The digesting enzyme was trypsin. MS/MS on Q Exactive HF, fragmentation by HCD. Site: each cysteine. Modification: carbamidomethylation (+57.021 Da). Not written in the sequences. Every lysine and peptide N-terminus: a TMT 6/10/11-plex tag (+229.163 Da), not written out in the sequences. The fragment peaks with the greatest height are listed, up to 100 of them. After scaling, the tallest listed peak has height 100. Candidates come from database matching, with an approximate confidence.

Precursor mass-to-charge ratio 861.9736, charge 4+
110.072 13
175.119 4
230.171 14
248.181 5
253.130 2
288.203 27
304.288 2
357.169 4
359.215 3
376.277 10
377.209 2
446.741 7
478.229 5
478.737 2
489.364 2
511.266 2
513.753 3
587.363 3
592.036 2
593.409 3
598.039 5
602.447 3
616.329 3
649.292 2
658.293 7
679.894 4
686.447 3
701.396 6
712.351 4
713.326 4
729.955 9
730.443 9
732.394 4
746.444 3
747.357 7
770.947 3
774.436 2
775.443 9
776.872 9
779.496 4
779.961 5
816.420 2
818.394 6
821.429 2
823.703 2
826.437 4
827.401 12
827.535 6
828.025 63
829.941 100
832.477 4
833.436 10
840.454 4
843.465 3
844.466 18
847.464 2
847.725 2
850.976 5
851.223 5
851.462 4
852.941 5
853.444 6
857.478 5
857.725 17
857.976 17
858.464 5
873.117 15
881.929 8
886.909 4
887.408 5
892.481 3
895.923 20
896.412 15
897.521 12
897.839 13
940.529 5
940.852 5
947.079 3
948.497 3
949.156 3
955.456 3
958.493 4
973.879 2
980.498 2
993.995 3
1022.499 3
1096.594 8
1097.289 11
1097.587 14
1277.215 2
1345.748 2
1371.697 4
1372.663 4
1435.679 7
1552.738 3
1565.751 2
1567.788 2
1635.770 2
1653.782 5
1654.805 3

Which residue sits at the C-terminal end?
Residue: lysine (K).

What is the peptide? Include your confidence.
VYREDETATEETHPVSWKPEIIK 99%

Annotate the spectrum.
H immonium 110.072 | whole tag 230.171 | y1 376.277 | b5++ 446.741 | y2 489.364 | b6++ 511.266 | y6++ 593.409 | y11+++ 598.039 | y3 602.447 | y7++ 686.447 | b10++ 712.351 | y8++ 729.955 | b11++ 776.872 | y9++ 779.496 | b12-H2O++ 818.394 | b12++ 827.401 | y10++ 828.025 | parent-H2O++++ 857.478 | parent-NH3++++ 857.725 | parent-NH3++++ 13C 857.976 | b18+++ 873.117 | b13-H2O++ 886.909 | b13-NH3++ 887.408 | b5 892.481 | b13++ 895.923 | y12++ 947.079 | b20+++ 948.497 | b15++ 993.995 | y18++ 1277.215 | b11 1552.738 | b12-H2O 1635.770 | b12 1653.782